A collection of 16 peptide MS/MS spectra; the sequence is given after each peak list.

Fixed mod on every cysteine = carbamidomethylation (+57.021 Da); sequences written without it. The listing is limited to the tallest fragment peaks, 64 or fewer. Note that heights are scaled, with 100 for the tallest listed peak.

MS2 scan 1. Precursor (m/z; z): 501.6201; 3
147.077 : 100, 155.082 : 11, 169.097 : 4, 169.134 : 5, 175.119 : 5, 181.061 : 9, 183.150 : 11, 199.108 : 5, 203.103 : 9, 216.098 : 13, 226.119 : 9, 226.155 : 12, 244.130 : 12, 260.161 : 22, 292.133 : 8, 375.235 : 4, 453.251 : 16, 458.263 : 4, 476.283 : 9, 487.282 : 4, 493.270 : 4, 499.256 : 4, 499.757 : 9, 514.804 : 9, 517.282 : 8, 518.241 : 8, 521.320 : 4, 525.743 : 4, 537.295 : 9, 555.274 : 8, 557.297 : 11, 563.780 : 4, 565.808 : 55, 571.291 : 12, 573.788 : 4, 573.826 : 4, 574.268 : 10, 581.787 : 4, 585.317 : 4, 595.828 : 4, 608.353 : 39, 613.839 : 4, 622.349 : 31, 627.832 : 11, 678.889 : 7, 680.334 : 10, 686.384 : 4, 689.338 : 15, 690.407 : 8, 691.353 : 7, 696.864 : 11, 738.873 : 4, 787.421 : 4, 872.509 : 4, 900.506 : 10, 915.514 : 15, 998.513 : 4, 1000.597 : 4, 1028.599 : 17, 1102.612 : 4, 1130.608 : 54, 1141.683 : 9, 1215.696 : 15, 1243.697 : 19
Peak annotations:
147.08  y1 +Q
260.16  y2 +L
216.10  b2 +SQ
453.25  b9 2+
537.30  b11 2+ +PA
1130.61  b12 +G
565.81  b12 2+
1243.70  b13 +L
622.35  b13 2+
678.89  b14 2+ +L
493.27  b10-NH3 2+
557.30  b12-NH3 2+
613.84  b13-NH3 2+
1102.61  a12
1215.70  a13
155.08  internal GP
169.10  internal PA
226.12  internal PAG
Proposed sequence: SQKGPRGPPPAGLLQ (prob. 90%)
Elemental formula: C66H111N21O19; Cleavages seen: 6 of 14

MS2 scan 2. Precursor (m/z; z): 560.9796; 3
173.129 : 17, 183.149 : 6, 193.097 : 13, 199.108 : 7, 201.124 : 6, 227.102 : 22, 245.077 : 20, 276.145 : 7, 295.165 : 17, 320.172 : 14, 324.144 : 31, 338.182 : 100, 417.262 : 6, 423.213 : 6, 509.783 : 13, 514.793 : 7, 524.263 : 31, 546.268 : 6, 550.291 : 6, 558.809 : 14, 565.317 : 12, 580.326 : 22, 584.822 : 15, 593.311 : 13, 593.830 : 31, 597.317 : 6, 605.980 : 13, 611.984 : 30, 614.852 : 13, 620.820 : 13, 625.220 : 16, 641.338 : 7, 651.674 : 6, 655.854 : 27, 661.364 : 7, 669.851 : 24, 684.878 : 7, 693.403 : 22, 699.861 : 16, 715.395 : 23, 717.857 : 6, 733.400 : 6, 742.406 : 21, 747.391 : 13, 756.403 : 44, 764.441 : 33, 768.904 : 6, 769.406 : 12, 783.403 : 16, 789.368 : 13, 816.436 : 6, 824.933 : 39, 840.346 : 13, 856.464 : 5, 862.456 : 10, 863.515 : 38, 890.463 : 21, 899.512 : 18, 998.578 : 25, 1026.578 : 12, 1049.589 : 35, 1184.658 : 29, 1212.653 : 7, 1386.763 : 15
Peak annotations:
295.17  y2 +YI
201.12  b2 +TV
338.18  b3 +H
524.26  b4 +W
509.78  b9 2+
614.85  b11 2+ +PI
1386.76  b13 +TG
320.17  b3-H2O
684.88  b13-H2O 2+
173.13  a2
423.21  internal VHW
Proposed sequence: TVHWVAPRAPITGYI (prob. 90%)
Elemental formula: C80H121N21O19; Cleavages seen: 6 of 14

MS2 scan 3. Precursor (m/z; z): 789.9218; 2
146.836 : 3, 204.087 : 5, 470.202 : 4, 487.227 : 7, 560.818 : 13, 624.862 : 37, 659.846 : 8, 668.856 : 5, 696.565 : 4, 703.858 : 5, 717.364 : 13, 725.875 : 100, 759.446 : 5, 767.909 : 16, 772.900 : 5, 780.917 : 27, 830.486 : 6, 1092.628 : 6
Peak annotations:
759.45  y7
830.49  y8 +A
1092.63  y10 +YV
624.86  y11 2+ +R
487.23  b4
659.85  b12 2+
470.20  b4-NH3
780.92  parent-H2O 2+
Proposed sequence: TNDRYVASLAARNK (prob. 90%)
Elemental formula: C66H111N23O22; Cleavages seen: 5 of 13

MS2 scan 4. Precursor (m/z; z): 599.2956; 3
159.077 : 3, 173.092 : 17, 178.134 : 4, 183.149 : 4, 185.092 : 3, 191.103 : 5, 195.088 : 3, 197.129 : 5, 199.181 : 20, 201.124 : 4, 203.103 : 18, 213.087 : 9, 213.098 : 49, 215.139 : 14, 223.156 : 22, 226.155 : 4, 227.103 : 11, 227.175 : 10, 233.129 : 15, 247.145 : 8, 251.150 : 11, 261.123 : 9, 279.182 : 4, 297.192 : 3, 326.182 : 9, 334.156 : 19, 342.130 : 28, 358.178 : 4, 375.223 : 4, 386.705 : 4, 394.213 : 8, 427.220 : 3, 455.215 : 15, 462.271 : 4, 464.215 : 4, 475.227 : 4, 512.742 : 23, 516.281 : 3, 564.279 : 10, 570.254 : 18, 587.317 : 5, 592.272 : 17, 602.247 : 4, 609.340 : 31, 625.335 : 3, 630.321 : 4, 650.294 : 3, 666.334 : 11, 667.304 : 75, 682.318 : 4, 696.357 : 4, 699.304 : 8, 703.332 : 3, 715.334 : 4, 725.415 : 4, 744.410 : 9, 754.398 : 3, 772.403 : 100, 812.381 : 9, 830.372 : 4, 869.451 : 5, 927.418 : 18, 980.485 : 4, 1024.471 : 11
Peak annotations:
213.10  y2 +HG
326.18  y3 +I
570.25  y5 +DE
667.30  y6 +P
334.16  y6 2+
830.37  y7 +Y
927.42  y8 +P
464.22  y8 2+
1024.47  y9 +P
512.74  y9 2+
462.27  b4
609.34  b5 +F
772.40  b6 +Y
386.71  b6 2+
869.45  b7 +P
195.09  y2-H2O
297.19  b3-H2O
754.40  b6-H2O
744.41  a6
185.09  internal PD-CO
213.09  internal PD
223.16  internal IH-CO
233.13  internal YP-CO
247.15  internal VF
251.15  internal IH
261.12  internal YP
342.13  internal PDE
358.18  internal YPP
394.21  internal VFF
455.22  internal PDEI
592.27  internal PDEIH
602.25  internal PYPDE
715.33  internal PYPDEI
Proposed sequence: KSVFFYPPYPDEIHG (prob. 99%)
Elemental formula: C88H118N18O23; Cleavages seen: 9 of 14

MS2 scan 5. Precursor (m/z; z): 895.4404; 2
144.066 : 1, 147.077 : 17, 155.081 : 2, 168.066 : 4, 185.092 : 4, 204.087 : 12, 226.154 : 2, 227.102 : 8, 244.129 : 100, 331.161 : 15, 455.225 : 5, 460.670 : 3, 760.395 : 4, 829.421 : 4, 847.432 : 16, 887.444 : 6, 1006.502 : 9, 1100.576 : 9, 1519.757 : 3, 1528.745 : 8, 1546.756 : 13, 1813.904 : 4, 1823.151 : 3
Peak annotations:
147.08  y1 +Q
244.13  y2 +P
331.16  y3 +S
760.40  b7
847.43  b8 +S
1100.58  b11 +PGV
1546.76  b16
227.10  y2-NH3
829.42  b8-H2O
1528.75  b16-H2O
155.08  internal PG
185.09  internal SP
226.15  internal PK
455.23  internal PGVNS
Proposed sequence: FPKTNATSPGVNSSASPQ (prob. 90%)
Elemental formula: C76H120N22O28; Cleavages seen: 6 of 17

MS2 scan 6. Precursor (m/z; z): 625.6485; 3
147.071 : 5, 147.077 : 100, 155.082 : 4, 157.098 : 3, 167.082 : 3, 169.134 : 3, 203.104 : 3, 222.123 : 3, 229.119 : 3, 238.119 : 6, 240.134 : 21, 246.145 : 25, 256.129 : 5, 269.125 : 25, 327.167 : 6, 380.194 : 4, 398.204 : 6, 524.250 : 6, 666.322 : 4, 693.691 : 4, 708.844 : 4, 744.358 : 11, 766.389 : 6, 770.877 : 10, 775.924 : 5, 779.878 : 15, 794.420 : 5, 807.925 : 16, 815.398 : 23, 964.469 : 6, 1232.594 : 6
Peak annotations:
147.08  y1 +Q
246.15  y2 +V
964.47  b8
1232.59  b11 +PGN
708.84  b13 2+ +PS
744.36  b14 2+ +A
779.88  b15 2+ +A
815.40  b16 2+ +A
229.12  y2-NH3
240.13  b2-H2O
398.20  b4-H2O
770.88  b15-H2O 2+
155.08  internal PG
238.12  internal PSA-H2O
256.13  internal PSA
269.13  internal PGN
327.17  internal PSAA
524.25  internal PGNPSA
Proposed sequence: EKTGQEYKPGNPSAAAVQ (prob. 90%)
Elemental formula: C80H127N23O29; Cleavages seen: 7 of 17

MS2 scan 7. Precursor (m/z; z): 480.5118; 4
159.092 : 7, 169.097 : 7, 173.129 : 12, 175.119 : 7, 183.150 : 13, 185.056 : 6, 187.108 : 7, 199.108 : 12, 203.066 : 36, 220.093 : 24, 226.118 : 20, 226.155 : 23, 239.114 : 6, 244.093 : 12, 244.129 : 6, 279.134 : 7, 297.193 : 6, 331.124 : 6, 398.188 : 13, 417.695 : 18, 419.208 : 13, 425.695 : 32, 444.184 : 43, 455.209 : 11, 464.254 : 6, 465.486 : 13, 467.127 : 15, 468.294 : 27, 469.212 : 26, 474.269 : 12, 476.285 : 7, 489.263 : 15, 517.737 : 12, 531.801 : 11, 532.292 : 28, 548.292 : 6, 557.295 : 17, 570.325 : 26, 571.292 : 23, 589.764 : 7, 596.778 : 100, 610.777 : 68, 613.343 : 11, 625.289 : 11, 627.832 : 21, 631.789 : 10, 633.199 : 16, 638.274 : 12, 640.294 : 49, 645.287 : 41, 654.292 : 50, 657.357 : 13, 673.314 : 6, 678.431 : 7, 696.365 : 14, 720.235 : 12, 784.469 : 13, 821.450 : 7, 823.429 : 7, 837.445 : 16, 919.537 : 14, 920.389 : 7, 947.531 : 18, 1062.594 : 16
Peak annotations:
279.13  y2 +YP
837.45  y7
1062.59  y9 +PK
531.80  y9 2+
673.31  b6
947.53  y8-H2O
474.27  y8-H2O 2+
187.11  a2
Proposed sequence: VDKDQSIAPKTTRVTYP (prob. 90%)
Elemental formula: C84H139N23O28; Cleavages seen: 4 of 16

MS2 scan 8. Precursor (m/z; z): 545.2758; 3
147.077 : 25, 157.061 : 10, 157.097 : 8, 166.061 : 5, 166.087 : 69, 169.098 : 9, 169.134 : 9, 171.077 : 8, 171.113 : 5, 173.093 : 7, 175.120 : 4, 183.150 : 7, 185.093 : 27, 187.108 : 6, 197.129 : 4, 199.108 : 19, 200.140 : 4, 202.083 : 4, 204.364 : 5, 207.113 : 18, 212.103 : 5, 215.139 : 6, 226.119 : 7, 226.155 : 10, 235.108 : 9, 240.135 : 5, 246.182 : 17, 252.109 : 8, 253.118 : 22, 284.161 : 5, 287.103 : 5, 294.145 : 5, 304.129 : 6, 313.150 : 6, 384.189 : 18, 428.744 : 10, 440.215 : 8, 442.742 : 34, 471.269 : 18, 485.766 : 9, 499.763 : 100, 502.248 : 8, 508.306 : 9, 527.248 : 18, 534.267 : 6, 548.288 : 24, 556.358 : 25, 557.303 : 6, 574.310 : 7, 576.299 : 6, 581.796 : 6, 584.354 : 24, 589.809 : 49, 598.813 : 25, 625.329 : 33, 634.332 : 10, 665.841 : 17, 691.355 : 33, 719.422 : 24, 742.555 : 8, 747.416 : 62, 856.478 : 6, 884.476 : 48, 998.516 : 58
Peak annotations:
166.09  y1 +F
253.12  y2 +S
471.27  b4
584.35  b5 +I
747.42  b6 +Y
884.48  b7 +H
442.74  b7 2+
998.52  b8 +N
499.76  b8 2+
548.29  b9 2+ +P
598.81  b10 2+ +T
634.33  b11 2+ +A
691.36  b12 2+ +N
235.11  y2-H2O
589.81  b10-H2O 2+
625.33  b11-H2O 2+
556.36  a5
719.42  a6
856.48  a7
171.11  internal PT-CO
173.09  internal TA
199.11  internal PT
202.08  internal NS
212.10  internal NP
252.11  internal HN
313.15  internal NPT
384.19  internal NPTA
Proposed sequence: SRVQIYHNPTANSF (prob. 99%)
Elemental formula: C72H108N22O22; Cleavages seen: 10 of 13

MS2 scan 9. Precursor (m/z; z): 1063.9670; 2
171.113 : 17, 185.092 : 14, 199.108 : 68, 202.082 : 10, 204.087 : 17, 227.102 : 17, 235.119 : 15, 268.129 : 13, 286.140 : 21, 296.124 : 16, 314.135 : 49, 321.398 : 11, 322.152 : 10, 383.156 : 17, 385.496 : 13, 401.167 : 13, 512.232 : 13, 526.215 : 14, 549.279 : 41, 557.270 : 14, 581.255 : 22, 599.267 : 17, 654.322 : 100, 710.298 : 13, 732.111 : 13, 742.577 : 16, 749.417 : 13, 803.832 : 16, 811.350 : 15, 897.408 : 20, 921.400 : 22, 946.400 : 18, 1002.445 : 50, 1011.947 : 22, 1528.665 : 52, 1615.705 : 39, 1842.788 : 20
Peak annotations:
557.27  y5
654.32  y6 +P
1002.45  y10
1528.67  y14
1615.71  y15 +S
921.40  y17 2+ +PE
199.11  b2 +TP
286.14  b3 +S
512.23  b5 +PE
599.27  b6 +S
811.35  b8 +PD
897.41  y9-H2O
268.13  b3-H2O
581.26  b6-H2O
946.40  b18-NH3 2+
171.11  a2
185.09  internal PS
202.08  internal SN
227.10  internal PE
235.12  internal PH
296.12  internal SPE-H2O
314.14  internal SPE
322.15  internal SPH
401.17  internal SPES
526.22  internal PESPD
549.28  internal PHSNI
Proposed sequence: TPSPESPDQWSSSSPHSNIS (prob. 90%)
Elemental formula: C89H131N25O36; Cleavages seen: 8 of 19

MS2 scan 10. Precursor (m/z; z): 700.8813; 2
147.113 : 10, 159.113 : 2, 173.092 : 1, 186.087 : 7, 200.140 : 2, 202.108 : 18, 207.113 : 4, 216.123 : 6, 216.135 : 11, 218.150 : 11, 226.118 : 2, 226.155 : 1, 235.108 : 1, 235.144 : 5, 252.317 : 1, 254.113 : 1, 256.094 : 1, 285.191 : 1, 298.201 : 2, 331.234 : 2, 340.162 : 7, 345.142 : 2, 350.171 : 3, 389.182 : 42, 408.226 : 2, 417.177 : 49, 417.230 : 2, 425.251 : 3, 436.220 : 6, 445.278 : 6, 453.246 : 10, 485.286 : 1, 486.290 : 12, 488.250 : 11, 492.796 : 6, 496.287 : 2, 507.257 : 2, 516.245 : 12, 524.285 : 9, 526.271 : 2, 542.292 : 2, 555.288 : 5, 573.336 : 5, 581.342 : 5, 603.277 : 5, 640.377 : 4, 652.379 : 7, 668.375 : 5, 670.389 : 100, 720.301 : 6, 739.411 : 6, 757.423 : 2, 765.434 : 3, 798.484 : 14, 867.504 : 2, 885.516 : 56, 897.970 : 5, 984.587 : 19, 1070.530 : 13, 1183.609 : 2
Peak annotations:
147.11  y1 +K
218.15  y2 +A
331.23  y3 +L
445.28  y4 +N
573.34  y6 +GA
670.39  y7 +P
798.48  y8 +K
885.52  y9 +S
984.59  y10 +V
492.80  y10 2+
254.11  b3 +[-17.0265]-QAA
417.18  b4 +Y
516.25  b5 +V
603.28  b6 +S
1070.53  b11
1183.61  b12 +L
200.14  y2-H2O
867.50  y9-H2O
226.12  a3
389.18  a4
488.25  a5
186.09  internal AN
207.11  internal AY-CO
216.14  internal SK
226.16  internal KP
235.11  internal AY
340.16  internal PGAN
350.17  internal YVS
453.25  internal PGANL
524.29  internal PGANLA
Proposed sequence: [-17.0265]-QAAYVSKPGANLAK (prob. 99%)
Elemental formula: C63H101N17O19; Cleavages seen: 10 of 13

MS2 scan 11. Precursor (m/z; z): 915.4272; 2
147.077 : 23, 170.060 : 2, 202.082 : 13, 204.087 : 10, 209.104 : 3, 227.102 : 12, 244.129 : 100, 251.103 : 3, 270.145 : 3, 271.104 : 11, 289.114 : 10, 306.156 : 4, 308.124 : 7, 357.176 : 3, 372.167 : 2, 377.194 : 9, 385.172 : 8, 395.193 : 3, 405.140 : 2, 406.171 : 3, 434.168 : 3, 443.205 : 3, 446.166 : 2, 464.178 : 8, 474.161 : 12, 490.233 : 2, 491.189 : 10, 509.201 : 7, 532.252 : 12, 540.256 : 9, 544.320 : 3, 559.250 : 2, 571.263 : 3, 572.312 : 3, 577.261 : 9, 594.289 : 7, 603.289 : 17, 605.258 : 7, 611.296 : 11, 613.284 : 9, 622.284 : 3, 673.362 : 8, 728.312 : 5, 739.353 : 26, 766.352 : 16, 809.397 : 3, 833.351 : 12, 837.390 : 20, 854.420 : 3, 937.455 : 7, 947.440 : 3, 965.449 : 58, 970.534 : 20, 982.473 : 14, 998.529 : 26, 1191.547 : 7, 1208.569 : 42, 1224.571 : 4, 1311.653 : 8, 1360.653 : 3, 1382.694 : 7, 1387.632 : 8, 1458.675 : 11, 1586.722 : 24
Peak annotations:
147.08  y1 +Q
244.13  y2 +P
982.47  y9
1208.57  y11 +PE
202.08  b2 +SN
289.11  b3 +S
509.20  b5 +YG
622.28  b6 +I
577.26  b11 2+
1224.57  b12 +A
1387.63  b13 +Y
1458.68  b14 +A
1586.72  b15 +Q
227.10  y2-NH3
965.45  y9-NH3
1191.55  y11-NH3
1360.65  y13-H2O
271.10  b3-H2O
434.17  b4-H2O
491.19  b5-H2O
605.26  b6-NH3
594.29  a6
209.10  internal AH
251.10  internal SY
306.16  internal PAH
308.12  internal SYG
372.17  internal HAY
377.19  internal PAHA
395.19  internal PEPA
443.21  internal AHAY
532.25  internal PEPAH
540.26  internal PAHAY
603.29  internal PEPAHA
611.30  internal PAHAYA
Proposed sequence: SNSYGIPEPAHAYAQPQ (prob. 99%)
Elemental formula: C81H116N22O27; Cleavages seen: 11 of 16

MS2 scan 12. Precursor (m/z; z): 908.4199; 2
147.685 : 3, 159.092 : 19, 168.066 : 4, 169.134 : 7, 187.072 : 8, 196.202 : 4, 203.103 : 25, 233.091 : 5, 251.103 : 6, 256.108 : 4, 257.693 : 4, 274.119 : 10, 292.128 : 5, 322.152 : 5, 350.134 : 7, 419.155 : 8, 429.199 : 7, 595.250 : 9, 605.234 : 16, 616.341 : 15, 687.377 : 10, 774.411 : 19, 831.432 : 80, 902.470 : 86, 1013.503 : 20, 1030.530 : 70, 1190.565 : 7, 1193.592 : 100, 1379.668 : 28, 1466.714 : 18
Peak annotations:
616.34  y6
687.38  y7 +A
774.41  y8 +S
831.43  y9 +G
902.47  y10 +A
1030.53  y11 +Q
1193.59  y12 +Y
1379.67  y13 +W
1466.71  y14 +S
187.07  b2 +AD
350.13  b3 +Y
1013.50  y11-NH3
419.16  b4-H2O
605.23  b5-H2O
233.09  internal YS-H2O
251.10  internal YS
256.11  internal SW-H2O
274.12  internal SW
292.13  internal YQ
159.09  immonium W
Proposed sequence: ADYSWYQAGSARSGPVT (prob. 98%)
Elemental formula: C80H114N22O27; Cleavages seen: 10 of 16

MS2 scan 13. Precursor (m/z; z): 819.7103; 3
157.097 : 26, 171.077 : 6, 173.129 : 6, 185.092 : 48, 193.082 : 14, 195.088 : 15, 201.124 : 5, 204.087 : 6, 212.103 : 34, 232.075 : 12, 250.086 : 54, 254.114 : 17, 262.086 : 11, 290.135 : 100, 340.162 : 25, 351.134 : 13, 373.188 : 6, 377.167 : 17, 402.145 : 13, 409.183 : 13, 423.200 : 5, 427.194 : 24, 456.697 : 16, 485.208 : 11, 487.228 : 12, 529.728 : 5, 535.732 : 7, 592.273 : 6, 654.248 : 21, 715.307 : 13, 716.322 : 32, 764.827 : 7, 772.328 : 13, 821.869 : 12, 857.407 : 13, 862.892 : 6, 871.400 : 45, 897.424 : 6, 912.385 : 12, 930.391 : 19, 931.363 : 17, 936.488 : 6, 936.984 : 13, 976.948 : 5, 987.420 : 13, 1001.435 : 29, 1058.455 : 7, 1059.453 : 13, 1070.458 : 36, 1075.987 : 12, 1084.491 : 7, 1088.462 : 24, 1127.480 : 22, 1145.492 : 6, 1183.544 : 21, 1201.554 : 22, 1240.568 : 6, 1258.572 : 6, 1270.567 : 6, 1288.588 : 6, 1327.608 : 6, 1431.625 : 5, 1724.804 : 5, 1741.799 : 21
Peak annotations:
193.08  y2 +SS
290.14  y3 +P
377.17  y4 +S
716.32  y7 +PNQ
654.25  b7
931.36  b10 +GGY
1059.45  b11 +K
1431.63  b14 +PFQ
821.87  b16 2+ +NP
1741.80  b17 +V
871.40  b17 2+
976.95  b19 2+ +PN
1084.49  b21 2+ +QS
212.10  b3-H2O
764.83  b15-NH3 2+
862.89  b17-NH3 2+
1075.99  b21-NH3 2+
340.16  internal QNP
373.19  internal PFQ
427.19  internal PNQS
487.23  internal PFQN
Proposed sequence: AGTDDGHGGYKPFQNPVPNQSPSS (prob. 90%)
Elemental formula: C105H153N31O38; Cleavages seen: 10 of 23

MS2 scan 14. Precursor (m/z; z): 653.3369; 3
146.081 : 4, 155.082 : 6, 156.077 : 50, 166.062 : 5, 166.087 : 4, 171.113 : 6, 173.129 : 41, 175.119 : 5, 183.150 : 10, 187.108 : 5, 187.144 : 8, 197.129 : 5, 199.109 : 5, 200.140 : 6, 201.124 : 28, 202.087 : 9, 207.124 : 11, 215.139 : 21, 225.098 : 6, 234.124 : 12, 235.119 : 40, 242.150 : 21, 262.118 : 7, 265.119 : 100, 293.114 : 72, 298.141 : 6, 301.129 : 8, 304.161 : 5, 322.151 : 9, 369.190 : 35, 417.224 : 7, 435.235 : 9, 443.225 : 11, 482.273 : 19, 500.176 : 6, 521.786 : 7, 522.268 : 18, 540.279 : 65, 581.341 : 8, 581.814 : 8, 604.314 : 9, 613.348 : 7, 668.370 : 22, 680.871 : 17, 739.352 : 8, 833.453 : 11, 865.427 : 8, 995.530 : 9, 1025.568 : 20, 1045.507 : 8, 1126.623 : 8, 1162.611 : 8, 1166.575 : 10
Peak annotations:
443.23  y4
540.28  y5 +P
1025.57  y10
581.81  y11 2+ +H
833.45  y15 2+
293.11  b2 +YE
201.12  y2-H2O
522.27  y5-H2O
265.12  a2
322.15  internal PHS
435.24  internal LPHS
Proposed sequence: YELQVYHASITLPHSLS (prob. 90%)
Elemental formula: C90H136N22O27; Cleavages seen: 5 of 16

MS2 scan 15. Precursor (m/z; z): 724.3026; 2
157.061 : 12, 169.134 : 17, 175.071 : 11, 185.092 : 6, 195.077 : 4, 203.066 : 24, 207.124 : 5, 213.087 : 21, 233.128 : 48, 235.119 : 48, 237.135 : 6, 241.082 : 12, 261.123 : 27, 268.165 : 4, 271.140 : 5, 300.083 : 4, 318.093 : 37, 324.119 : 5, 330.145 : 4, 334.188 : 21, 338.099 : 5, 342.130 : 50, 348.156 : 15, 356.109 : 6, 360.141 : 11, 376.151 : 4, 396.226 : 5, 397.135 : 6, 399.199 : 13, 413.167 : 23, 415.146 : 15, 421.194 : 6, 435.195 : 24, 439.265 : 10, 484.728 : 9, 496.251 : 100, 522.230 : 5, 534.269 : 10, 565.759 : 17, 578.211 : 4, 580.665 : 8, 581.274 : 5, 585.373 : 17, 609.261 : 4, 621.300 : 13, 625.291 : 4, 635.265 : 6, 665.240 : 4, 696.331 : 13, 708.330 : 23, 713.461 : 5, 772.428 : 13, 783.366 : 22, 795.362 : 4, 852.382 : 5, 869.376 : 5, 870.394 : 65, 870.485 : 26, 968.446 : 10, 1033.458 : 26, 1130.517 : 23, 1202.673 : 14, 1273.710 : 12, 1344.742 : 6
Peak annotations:
399.20  y4
496.25  y5 +P
625.29  y6 +E
696.33  y7 +A
783.37  y8 +S
870.39  y9 +S
1033.46  y10 +Y
1130.52  y11 +P
565.76  y11 2+
203.07  b2 +SD
318.09  b3 +D
415.15  b4 +P
578.21  b5 +Y
665.24  b6 +S
852.38  y9-H2O
300.08  b3-H2O
397.14  b4-H2O
175.07  a2
330.15  internal PYS-H2O
334.19  internal PHV
348.16  internal PYS
376.15  internal DPY
635.27  internal PYSSAE
Proposed sequence: SDDPYSSAEPHVSG (prob. 99%)
Elemental formula: C60H86N16O26; Cleavages seen: 9 of 13

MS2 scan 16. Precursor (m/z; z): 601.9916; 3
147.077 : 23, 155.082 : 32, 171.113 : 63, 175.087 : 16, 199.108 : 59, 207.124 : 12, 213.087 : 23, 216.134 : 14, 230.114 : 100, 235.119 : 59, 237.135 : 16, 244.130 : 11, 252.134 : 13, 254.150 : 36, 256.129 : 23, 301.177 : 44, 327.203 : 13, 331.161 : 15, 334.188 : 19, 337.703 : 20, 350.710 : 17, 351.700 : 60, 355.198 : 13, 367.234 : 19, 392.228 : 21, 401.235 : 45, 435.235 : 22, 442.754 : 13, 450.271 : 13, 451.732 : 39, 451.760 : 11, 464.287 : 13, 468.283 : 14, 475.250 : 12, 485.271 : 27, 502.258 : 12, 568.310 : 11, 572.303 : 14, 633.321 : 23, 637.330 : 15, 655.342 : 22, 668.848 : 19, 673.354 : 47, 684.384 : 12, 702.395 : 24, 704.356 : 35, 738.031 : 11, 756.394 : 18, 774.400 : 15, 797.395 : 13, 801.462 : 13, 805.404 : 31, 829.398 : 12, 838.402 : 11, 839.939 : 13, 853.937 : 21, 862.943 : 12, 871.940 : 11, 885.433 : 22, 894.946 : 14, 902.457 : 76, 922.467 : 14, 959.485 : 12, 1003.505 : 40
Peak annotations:
230.11  y2 +PN
331.16  y3 +T
633.32  y6 +SKS
704.36  y7 +A
805.40  y8 +T
902.46  y9 +P
451.73  y9 2+
1003.51  y10 +T
502.26  y10 2+
668.85  y13 2+ +PHV
568.31  y17 3+
199.11  b2 +TP
256.13  b3 +G
355.20  b4 +V
468.28  b5 +L
702.40  b7 +PH
351.70  b7 2+
801.46  b8 +V
401.24  b8 2+
451.76  b9 2+ +T
213.09  y2-NH3
885.43  y9-NH3
450.27  b5-H2O
684.38  b7-H2O
392.23  b8-H2O 2+
442.75  b9-H2O 2+
171.11  a2
327.20  a4
155.08  internal PG
207.12  internal PH-CO
216.13  internal SK
235.12  internal PH
237.14  internal HV
254.15  internal PGV
334.19  internal PHV
367.23  internal PGVL
435.24  internal PHVT
464.29  internal PGVLP
485.27  internal PTASK
572.30  internal PTASKS
Proposed sequence: TPGVLPHVTPTASKSTPN (prob. 99%)
Elemental formula: C79H130N22O26; Cleavages seen: 13 of 17

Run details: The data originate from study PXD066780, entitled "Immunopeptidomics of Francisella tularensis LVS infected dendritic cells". The study identifies MHC class II peptides from Francisella tularensis presented by mouse bone marrow-derived dendritic cells infected with the LVS strain or its dsbA deletion mutant, with lipopolysaccharide-stimulated uninfected cells as controls. It also compares the proteomes of in vitro cultured LVS and LVS dsbA mutant bacteria by label-free quantitation. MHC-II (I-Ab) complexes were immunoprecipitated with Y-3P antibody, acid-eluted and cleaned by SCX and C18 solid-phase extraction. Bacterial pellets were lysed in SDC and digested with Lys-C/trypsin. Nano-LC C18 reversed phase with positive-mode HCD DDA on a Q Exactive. Protease digestion: not performed. The peptides were measured on Q Exactive.